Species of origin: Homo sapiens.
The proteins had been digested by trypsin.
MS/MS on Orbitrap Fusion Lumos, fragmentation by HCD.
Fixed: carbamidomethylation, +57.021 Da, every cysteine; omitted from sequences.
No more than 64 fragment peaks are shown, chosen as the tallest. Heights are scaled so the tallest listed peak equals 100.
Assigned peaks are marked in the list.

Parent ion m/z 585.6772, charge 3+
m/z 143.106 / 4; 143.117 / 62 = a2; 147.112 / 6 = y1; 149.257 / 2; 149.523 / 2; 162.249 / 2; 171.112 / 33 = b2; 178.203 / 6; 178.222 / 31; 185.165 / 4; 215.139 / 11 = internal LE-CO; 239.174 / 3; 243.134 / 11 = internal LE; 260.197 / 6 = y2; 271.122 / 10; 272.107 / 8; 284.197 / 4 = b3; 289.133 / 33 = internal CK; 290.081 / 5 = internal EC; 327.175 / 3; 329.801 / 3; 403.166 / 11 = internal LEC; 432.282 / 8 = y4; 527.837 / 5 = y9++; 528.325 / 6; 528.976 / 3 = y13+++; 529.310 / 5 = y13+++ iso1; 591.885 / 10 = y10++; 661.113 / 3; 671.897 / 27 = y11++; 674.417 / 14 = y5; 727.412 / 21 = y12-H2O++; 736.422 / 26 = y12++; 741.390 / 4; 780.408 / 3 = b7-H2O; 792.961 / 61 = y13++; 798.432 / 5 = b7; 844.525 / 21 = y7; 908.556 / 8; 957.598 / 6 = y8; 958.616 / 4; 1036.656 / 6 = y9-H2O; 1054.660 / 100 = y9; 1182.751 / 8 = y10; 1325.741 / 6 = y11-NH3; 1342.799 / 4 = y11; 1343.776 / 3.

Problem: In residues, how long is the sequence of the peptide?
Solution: It contains 15 residues.

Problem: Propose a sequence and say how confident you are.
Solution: AVLECKPLGIK(+114.04)TALK
Probability correct: 0.99